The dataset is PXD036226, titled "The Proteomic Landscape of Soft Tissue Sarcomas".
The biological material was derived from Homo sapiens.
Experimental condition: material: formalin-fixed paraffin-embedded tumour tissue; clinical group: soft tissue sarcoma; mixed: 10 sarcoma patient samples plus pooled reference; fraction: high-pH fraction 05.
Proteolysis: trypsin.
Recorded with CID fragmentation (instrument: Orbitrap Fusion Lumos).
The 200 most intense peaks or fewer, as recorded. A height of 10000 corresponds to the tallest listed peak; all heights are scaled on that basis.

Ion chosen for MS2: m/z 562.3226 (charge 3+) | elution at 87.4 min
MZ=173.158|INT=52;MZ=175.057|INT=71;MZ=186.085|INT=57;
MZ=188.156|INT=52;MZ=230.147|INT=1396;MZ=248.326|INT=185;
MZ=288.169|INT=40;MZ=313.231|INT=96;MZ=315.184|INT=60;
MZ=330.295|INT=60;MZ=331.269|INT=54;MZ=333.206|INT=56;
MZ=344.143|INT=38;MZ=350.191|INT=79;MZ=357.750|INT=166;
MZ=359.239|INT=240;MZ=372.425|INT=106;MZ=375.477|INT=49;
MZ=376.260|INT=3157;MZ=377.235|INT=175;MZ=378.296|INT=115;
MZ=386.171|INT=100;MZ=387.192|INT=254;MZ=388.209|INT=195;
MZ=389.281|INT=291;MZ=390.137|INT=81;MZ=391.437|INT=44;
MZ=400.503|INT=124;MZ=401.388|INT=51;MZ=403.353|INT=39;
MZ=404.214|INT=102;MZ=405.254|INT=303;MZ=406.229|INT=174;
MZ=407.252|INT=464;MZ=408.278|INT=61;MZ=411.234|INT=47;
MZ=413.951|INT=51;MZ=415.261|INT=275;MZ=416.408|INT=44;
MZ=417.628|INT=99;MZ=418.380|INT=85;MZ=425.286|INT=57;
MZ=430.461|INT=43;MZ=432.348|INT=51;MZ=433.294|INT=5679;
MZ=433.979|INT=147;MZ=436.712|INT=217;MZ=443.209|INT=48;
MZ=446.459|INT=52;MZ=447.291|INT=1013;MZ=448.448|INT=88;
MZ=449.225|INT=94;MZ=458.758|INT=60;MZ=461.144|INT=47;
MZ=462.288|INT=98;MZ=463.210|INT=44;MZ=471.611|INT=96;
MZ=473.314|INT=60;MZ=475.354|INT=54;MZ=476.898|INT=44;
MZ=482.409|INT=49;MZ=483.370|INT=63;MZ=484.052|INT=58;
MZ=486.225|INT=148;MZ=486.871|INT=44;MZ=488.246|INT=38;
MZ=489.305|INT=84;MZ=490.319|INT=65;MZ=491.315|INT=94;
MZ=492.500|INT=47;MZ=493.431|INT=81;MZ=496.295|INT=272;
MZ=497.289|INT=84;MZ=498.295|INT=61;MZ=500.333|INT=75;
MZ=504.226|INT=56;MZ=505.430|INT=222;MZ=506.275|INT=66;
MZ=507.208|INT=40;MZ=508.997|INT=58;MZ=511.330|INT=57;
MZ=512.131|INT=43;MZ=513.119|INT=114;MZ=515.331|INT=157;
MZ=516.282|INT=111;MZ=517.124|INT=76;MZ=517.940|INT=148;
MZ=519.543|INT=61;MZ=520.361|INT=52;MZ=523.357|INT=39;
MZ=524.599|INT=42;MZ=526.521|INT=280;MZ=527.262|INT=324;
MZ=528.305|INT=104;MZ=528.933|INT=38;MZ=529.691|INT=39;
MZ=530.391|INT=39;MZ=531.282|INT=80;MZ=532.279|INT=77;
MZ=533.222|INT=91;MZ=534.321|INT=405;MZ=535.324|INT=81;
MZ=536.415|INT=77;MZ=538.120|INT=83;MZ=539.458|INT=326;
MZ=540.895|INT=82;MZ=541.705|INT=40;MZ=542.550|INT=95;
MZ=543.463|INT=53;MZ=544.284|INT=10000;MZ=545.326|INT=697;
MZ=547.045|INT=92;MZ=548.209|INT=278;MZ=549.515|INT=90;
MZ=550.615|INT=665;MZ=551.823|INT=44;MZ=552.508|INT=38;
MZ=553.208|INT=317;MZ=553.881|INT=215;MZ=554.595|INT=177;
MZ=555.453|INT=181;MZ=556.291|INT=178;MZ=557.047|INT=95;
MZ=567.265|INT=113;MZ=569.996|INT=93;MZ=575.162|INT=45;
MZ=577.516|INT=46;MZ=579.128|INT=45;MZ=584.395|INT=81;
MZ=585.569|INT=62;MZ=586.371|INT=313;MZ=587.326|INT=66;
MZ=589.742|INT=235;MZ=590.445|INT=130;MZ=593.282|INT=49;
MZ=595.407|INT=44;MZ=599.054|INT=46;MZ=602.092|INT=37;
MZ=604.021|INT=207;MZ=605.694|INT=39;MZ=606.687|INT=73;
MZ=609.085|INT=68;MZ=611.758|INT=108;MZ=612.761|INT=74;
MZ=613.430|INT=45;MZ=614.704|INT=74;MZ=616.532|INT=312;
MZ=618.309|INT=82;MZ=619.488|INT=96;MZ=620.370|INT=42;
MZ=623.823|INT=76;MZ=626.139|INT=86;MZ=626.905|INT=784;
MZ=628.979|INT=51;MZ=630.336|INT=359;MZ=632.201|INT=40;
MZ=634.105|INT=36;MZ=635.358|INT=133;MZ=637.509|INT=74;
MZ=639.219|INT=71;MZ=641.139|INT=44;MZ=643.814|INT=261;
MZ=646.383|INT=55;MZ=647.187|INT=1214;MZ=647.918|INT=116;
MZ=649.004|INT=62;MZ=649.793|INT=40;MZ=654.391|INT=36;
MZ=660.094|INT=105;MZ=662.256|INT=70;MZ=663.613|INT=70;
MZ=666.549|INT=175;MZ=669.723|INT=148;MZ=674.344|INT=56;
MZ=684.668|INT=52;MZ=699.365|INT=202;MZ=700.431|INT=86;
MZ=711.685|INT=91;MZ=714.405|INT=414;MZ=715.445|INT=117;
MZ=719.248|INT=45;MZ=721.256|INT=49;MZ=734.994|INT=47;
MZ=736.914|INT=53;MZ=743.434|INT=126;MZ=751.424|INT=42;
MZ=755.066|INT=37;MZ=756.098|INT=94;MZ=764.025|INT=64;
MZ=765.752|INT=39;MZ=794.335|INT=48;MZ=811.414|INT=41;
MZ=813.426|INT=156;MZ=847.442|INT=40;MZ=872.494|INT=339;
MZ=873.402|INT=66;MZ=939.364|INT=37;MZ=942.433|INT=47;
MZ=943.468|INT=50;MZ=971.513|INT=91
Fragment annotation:
359.239 y3 +ALR
496.295 y4 +H
714.405 y6 +FA
407.252 y7 2+ +V
528.305 y9 2+ +LE
630.336 b4
743.434 b5 +L
872.494 b6 +E
971.513 b7 +V
699.365 b11 2+
715.445 a5
Peptide call: (tmt)-TMPALEVFAHALR, 90%
Elemental formula: C74[13C]4H126N19[15N]O19S
Bond coverage: 7 of 12
Protein: Heat shock 70 kDa protein 12B (HSPA12B, Q96MM6)
Location: 166-178
Organism: Homo sapiens
Observed mass: 1683.946 Da